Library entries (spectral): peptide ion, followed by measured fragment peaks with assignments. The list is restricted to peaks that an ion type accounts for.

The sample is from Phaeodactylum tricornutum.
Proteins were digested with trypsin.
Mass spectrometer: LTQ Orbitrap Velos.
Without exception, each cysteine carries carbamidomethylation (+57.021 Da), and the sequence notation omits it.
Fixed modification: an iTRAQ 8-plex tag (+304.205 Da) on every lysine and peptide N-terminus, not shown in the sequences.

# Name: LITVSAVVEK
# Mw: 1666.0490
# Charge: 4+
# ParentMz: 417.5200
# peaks
102.055 ... 18.7 "imm. E"
143.117 ... 4.6 "internal AV-CO"
159.076 ... 8.4 "internal SA"
171.112 ... 4.3 "internal AV"
171.149 ... 7.2 "internal VV-CO"
173.128 ... 18.3 "internal TV-CO"
199.144 ... 4.9 "internal VV"
201.123 ... 18.0 "internal TV"
229.118 ... 8.4 "internal VE"
240.134 ... 8.6 "internal VSA-H2O"
258.145 ... 32.5 "internal VSA"
281.677 ... 10.4 "y2-H2O++"
290.682 ... 6.2 "y2++"
305.209 ... 26.3 "tag ion"
340.216 ... 9.1 "y3++"
359.191 ... 7.7 "internal TVSA"
390.297 ... 11.5 "a1"
451.315 ... 95.4 "y1"
531.377 ... 47.8 "b2"
562.347 ... 26.2 "y2-H2O"
580.357 ... 100.0 "y2"
614.414 ... 22.0 "b3-H2O"
632.423 ... 26.1 "b3"
679.425 ... 50.8 "y3"
731.495 ... 9.4 "b4"
778.493 ... 10.2 "y4"
800.515 ... 21.2 "b5-H2O"
818.526 ... 8.0 "b5"
849.524 ... 4.8 "y5"
871.551 ... 18.3 "b6-H2O"
889.560 ... 27.1 "b6"
936.563 ... 10.2 "y6"
988.630 ... 6.5 "b7"
Estimated confidence: confident, 99%